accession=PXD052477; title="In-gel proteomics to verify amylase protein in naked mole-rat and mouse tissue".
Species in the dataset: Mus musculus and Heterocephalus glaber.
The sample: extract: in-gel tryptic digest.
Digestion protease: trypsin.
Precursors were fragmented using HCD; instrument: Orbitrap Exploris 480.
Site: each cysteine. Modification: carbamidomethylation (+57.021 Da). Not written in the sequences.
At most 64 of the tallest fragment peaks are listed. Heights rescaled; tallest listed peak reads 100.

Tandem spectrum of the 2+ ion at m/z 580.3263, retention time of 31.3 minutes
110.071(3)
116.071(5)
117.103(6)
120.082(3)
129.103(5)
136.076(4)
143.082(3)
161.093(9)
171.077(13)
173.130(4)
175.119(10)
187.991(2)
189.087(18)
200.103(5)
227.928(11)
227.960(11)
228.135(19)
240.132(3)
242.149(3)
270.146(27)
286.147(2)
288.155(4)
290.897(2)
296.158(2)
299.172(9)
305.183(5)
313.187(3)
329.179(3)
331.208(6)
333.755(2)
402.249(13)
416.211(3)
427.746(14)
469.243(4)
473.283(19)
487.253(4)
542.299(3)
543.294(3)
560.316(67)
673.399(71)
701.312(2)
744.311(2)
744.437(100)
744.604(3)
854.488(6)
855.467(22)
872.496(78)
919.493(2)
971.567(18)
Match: STVQALSAAGVR, 0.99
Modifications: none; Elemental formula: C48H86N16O17; Calculated monoisotopic mass: 1158.6357 Da; Share of listed intensity explained: 86%; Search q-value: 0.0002; Measured neutral mass: 1158.638 Da; Order not shown by the fragments: S1-T2, G10-V11
Ions assigned:
  744.437 y8
  872.496 y9
  673.399 y7
  560.316 y6
  270.146 b3-H2O
  855.467 y9-NH3
  473.283 y5
  228.135 internal VQ
  189.087 b2
  971.567 y10
  427.746 y9-H2O++
  171.077 b2-H2O
  402.249 y4
  175.119 y1
  161.093 a2
  299.172 internal VQA
  331.208 y3
  854.488 y9-H2O
  200.103 internal QA
  487.253 b5
  469.243 b5-H2O
  288.155 b3
  143.082 internal AA
  543.294 y6-NH3
  416.211 b4
  313.187 internal QAL